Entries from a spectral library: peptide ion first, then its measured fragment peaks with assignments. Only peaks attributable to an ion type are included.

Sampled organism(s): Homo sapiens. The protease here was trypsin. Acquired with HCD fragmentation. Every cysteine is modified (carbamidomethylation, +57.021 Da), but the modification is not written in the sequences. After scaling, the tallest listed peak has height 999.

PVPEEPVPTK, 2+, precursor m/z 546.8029
169.134 = 999 [a2] / 896.477 = 704 [y8] / 345.215 = 615 [y3] / 448.742 = 458 [y8(2+)] / 356.147 = 374 [int. PEE] / 197.129 = 297 [b2] / 541.337 = 295 [y5] / 552.269 = 266 [b5]
227.104 = 221 [int. PE] / 799.424 = 163 [y7] / 199.108 = 159 [int. PT] / 670.380 = 131 [y6] / 652.369 = 128 [y6-H2O] / 453.200 = 127 [int. PEEP] / 524.274 = 116 [a5] / 129.103 = 91 [y1-H2O]
147.113 = 89 [y1] / 327.204 = 66 [y3-H2O] / 248.162 = 56 [y2] / 439.736 = 49 [y8-H2O(2+)] / 130.087 = 35 [y1-NH3] / 230.151 = 32 [y2-H2O] / 781.411 = 31 [y7-H2O] / 878.466 = 25 [y8-H2O]
326.172 = 25 [int. VPE] / 649.324 = 20 [b6] / 171.113 = 19 [int. PT-CO] / 995.549 = 18 [y9] / 444.282 = 18 [y4] / 395.231 = 17 [int. PVPT] / 455.215 = 16 [int. VPEE] / 534.257 = 16 [b5-H2O]
259.093 = 12 [int. EE] / 523.329 = 12 [y5-H2O]
Est. probability: 0.99